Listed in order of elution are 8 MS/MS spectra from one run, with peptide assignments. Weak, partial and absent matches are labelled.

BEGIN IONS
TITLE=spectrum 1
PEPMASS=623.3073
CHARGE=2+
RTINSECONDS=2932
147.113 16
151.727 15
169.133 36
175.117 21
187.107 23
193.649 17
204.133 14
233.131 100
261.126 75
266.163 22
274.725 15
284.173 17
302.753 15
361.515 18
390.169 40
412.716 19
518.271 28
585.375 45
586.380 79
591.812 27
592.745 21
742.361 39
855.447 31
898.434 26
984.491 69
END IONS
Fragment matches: 147.113 = y_1+ +K; 284.173 = y_2+ +H; 518.271 = y_4+ +SF; 742.361 = y_6+ +SH; 855.447 = y_7+ +I; 984.491 = y_8+ +E; 261.126 = b_2+ +M[+15.9949]L; 390.169 = b_3+ +E; 266.163 = y_2-H2O+; 233.131 = a_2+
Suggested sequence: M[+15.9949]LEISHSFHK isolated at M+1, 99%
Cleavages seen: 6 of 9

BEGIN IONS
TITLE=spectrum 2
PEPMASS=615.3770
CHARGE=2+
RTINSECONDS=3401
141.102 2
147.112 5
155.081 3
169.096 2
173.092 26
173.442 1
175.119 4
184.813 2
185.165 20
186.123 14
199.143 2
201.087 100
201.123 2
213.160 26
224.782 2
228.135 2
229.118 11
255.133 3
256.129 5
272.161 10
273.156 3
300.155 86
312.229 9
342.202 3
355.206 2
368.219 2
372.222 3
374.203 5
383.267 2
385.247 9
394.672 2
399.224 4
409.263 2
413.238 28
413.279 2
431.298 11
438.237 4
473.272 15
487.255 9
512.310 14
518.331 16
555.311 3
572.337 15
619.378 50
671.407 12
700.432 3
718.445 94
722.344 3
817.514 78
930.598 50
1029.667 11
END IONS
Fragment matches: 147.112 = y_1+ +K; 431.298 = y_3+ +K[+57.0215]V; 518.331 = y_4+ +S; 619.378 = y_5+ +T; 718.445 = y_6+ +V; 817.514 = y_7+ +V; 409.263 = y_7++; 930.598 = y_8+ +L; 1029.667 = y_9+ +V; 201.087 = b_2+ +AE; 300.155 = b_3+ +V; 413.238 = b_4+ +L; 512.310 = b_5+ +V; 700.432 = y_6-H2O+; 173.092 = a_2+; 272.161 = a_3+; 385.247 = a_4+; 185.165 = internal VL-CO; 199.143 = internal VV; 201.123 = internal VT; 213.160 = internal VL; 229.118 = internal EV; 273.156 = internal SK[+57.0215]; 312.229 = internal VLV; 342.202 = internal EVL; 372.222 = internal SK[+57.0215]V; 374.203 = internal TSK[+57.0215]; 413.279 = internal LVVT; 473.272 = internal VTSK[+57.0215]
Suggested sequence: AEVLVVTSK[+57.0215]VK, 70%

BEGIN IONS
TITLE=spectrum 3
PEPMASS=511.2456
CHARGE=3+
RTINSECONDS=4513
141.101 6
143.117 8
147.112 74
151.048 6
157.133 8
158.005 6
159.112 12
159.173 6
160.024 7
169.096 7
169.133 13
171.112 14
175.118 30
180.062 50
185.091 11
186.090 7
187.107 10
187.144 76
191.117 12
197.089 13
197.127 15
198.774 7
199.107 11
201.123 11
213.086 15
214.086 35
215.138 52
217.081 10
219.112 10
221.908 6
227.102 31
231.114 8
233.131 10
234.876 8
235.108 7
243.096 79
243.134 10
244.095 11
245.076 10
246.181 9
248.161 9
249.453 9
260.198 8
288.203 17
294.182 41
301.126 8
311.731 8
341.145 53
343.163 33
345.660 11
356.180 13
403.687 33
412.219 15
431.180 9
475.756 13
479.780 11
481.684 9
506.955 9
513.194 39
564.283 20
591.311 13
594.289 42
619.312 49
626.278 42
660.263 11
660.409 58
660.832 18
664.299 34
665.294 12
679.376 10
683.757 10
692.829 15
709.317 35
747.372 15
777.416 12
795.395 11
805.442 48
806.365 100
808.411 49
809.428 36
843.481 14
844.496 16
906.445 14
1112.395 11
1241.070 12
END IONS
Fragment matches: 147.112 = y_1+ +K; 294.182 = y_2+ +F; 594.289 = y_5+ +GQD; 709.317 = y_6+ +D; 806.365 = y_7+ +P; 403.687 = y_7++; 171.112 = b_2+ +VA; 626.278 = b_6+; 143.117 = a_2+; 341.145 = internal PEN; 343.163 = internal ENV; 513.194 = internal PDGQD; 660.263 = internal PDGQDF
Suggested sequence: VADPENVPDGQDFK isolated at M+1, 90%
Cleavages seen: 7 of 13

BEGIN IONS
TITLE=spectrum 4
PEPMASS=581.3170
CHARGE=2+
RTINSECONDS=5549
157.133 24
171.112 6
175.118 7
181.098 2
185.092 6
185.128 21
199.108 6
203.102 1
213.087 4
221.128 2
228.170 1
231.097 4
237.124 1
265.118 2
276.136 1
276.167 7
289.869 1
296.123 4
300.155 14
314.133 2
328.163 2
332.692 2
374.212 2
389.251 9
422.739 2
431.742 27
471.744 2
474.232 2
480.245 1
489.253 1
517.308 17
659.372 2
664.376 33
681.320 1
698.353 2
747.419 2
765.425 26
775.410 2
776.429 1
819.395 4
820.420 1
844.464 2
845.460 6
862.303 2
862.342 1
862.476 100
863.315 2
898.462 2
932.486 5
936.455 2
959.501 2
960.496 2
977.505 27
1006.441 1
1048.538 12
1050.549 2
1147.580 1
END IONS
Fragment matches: 175.118 = y_1+ +R; 276.167 = y_2+ +T; 389.251 = y_3+ +L; 517.308 = y_4+ +Q; 664.376 = y_5+ +F; 332.692 = y_5++; 765.425 = y_6+ +T; 862.476 = y_7+ +P; 431.742 = y_7++; 977.505 = y_8+ +D; 489.253 = y_8++; 1048.538 = y_9+ +A; 185.128 = b_2+ +LA; 300.155 = b_3+ +D; 747.419 = y_6-H2O+; 374.212 = y_6-H2O++; 844.464 = y_7-H2O+; 422.739 = y_7-H2O++; 959.501 = y_8-H2O+; 480.245 = b_5-H2O+; 157.133 = a_2+; 171.112 = internal PT-CO; 181.098 = internal PT-H2O; 185.092 = internal DP-CO; 199.108 = internal PT; 213.087 = internal DP; 276.136 = internal FQ; 296.123 = internal DPT-H2O; 314.133 = internal DPT; 474.232 = internal PTFQ; 960.496 = y_8-H2O+ M+1
Suggested sequence: LADPTFQLTR, 99%
Cleavages seen: 9 of 9

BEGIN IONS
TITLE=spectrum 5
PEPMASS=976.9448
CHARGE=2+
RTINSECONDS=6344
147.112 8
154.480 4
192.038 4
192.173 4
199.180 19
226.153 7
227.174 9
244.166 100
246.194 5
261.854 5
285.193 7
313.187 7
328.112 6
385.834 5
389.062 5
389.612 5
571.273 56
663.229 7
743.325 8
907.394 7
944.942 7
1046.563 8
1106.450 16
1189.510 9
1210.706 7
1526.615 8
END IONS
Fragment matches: 147.112 = y_1+ +K; 244.166 = y_2+ +P; 571.273 = y_5+ +PDD; 743.325 = y_7+ +GD; 1106.450 = y_10+ +AEY; 1526.615 = y_13+ +SWM[+15.9949]; 227.174 = b_2+ +LL; 1189.510 = y_11-CH4SO+; 199.180 = a_2+; 313.187 = internal LAGA; 328.112 = internal DPD
Suggested sequence: LLAGASWM[+15.9949]AEYGDPDDPK isolated at M+1, 85%; else LLAGASW[+15.9949]MAEYGDPDDPK isolated at M+1, 5%
Too few site-determining ions to place the modification firmly.
Cleavages seen: 7 of 17

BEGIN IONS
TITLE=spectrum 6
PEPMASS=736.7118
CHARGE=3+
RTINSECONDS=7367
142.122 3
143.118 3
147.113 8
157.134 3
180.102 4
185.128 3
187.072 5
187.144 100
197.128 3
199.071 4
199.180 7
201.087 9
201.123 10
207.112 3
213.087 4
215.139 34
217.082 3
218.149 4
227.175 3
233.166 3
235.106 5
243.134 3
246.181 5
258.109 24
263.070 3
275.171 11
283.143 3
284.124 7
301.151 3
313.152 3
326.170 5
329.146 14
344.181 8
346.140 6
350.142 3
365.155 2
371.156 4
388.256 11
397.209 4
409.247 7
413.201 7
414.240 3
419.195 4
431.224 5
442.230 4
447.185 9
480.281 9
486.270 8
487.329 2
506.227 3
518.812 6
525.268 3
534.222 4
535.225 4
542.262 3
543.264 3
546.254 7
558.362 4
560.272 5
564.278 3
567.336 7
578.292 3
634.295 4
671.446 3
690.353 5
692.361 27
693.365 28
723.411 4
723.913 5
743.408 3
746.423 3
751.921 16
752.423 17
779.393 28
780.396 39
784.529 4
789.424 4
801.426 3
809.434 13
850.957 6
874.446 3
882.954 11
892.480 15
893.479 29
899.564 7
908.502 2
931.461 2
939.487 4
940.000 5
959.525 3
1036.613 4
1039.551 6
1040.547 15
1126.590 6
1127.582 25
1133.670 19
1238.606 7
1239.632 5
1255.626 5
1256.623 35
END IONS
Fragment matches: 147.113 = y_1+ +K; 218.149 = y_2+ +A; 275.171 = y_3+ +G; 388.256 = y_4+ +L; 487.329 = y_5+ +V; 558.362 = y_6+ +A; 671.446 = y_7+ +L; 784.529 = y_8+ +I; 899.564 = y_9+ +D; 1036.613 = y_10+ +H; 518.812 = y_10++; 1133.670 = y_11+ +P; 567.336 = y_11++; 723.411 = y_14++ +PTN; 751.921 = y_15++ +G; 809.434 = y_16++ +D; 882.954 = y_17++ +M[+15.9949]; 939.487 = y_18++ +L; 258.109 = b_3+ +AGE; 329.146 = b_4+ +A; 442.230 = b_5+ +L; 201.123 = y_2-NH3+; 743.408 = y_15-NH3++; 850.957 = y_17-CH4SO++; 874.446 = y_17-NH3++; 525.268 = b_6-CH4SO+; 301.151 = a_4+; 313.152 = internal PTN; 371.156 = internal DGPT; 723.913 = y_14++ M+1; 752.423 = y_15++ M+1
Suggested sequence: AGEALM[+15.9949]DGPTNPHDILAVLGAK isolated at M+2, 99%
Cleavages seen: 17 of 21

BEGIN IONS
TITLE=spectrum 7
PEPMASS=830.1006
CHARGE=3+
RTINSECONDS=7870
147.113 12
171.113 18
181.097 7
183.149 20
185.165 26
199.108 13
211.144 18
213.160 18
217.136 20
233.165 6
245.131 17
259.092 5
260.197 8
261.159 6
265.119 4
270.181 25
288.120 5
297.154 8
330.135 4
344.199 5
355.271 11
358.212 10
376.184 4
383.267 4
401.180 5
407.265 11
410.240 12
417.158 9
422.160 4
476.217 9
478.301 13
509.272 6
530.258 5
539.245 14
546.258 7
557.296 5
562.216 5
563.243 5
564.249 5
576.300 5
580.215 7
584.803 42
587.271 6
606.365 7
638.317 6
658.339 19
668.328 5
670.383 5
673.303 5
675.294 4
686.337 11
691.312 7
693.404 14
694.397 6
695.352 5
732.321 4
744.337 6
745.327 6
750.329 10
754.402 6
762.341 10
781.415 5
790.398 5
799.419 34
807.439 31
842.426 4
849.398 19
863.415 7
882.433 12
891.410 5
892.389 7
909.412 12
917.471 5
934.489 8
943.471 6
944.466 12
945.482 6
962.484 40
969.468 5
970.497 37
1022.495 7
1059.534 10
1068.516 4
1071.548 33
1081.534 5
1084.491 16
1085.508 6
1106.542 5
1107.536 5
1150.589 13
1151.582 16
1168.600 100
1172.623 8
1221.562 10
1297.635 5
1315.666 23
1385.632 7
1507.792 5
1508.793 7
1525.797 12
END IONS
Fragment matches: 147.113 = y_1+ +K; 260.197 = y_2+ +I; 407.265 = y_3+ +F; 478.301 = y_4+ +A; 606.365 = y_5+ +Q; 807.439 = y_7+ +NS; 970.497 = y_8+ +Y; 1071.548 = y_9+ +T; 1168.600 = y_10+ +P; 584.803 = y_10++; 1315.666 = y_11+ +F; 658.339 = y_11++; 1525.797 = y_13+ +PI; 213.160 = b_2+ +IV; 270.181 = b_3+ +G; 383.267 = b_4+ +I; 670.383 = b_7+ +SAE; 799.419 = b_8+ +E; 962.484 = b_9+ +Y; 1059.534 = b_10+ +P; 1172.623 = b_11+ +I; 1150.589 = y_10-H2O+; 1151.582 = y_10-NH3+; 1507.792 = y_13-H2O+; 1508.793 = y_13-NH3+; 754.402 = y_13-H2O++; 781.415 = b_8-H2O+; 944.466 = b_9-H2O+; 185.165 = a_2+; 355.271 = a_4+; 934.489 = a_9+; 171.113 = internal GI; 181.097 = internal PT-H2O; 183.149 = internal PI-CO; 199.108 = internal PT; 211.144 = internal PI; 217.136 = internal FP-CO; 233.165 = internal IF-CO; 245.131 = internal FP; 259.092 = internal EE; 261.159 = internal IF; 265.119 = internal TY; 288.120 = internal SAE; 358.212 = internal PIF; 401.180 = internal NSQA; 422.160 = internal EEY; 476.217 = internal PTYN; 563.243 = internal PTYNS; 564.249 = internal PTYNS M+1
Suggested sequence: IVGISAEEYPIFPTYNSQAFIK isolated at M+1, 99%
Cleavages seen: 17 of 21

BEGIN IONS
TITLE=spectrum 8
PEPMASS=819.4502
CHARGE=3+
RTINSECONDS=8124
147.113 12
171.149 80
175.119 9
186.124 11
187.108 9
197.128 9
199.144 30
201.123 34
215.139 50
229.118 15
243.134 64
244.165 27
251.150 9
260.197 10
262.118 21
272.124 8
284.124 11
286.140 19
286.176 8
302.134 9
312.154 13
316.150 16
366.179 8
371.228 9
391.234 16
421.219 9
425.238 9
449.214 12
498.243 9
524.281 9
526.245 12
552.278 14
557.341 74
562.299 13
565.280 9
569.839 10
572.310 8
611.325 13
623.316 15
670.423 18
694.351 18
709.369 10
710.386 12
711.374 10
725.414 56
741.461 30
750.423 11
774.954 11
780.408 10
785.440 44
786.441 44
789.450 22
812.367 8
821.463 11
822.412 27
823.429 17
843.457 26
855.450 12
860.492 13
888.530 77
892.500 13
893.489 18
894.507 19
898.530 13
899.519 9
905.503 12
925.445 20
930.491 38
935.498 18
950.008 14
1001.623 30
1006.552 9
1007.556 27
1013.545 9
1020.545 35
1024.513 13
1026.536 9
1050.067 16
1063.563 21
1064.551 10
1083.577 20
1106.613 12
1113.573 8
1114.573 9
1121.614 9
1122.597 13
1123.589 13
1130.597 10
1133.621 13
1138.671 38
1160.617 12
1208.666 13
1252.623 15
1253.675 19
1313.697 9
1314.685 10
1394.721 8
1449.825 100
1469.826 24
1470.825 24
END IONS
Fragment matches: 147.113 = y_1+ +K; 260.197 = y_2+ +I; 785.440 = y_7+; 898.530 = y_8+ +I; 1013.545 = y_9+ +D; 1160.617 = y_10+ +F; 1469.826 = y_13+ +PVI; 243.134 = b_2+ +LE; 371.228 = y_3-H2O+; 425.238 = b_4-H2O+; 1063.563 = b_10-H2O+; 215.139 = a_2+; 786.441 = y_7+ M+1; 1470.825 = y_13+ M+1
Suggested sequence: LELSLGFSHPVIFDIPEGIEIK isolated at M+3, 90%
Cleavages seen: 8 of 21

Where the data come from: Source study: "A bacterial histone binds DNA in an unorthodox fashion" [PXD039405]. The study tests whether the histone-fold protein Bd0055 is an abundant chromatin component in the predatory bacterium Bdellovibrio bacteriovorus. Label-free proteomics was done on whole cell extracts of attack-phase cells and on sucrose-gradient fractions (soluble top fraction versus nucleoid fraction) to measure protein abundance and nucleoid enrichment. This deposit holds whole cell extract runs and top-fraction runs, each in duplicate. The protease here was trypsin. The method of fragmentation was HCD.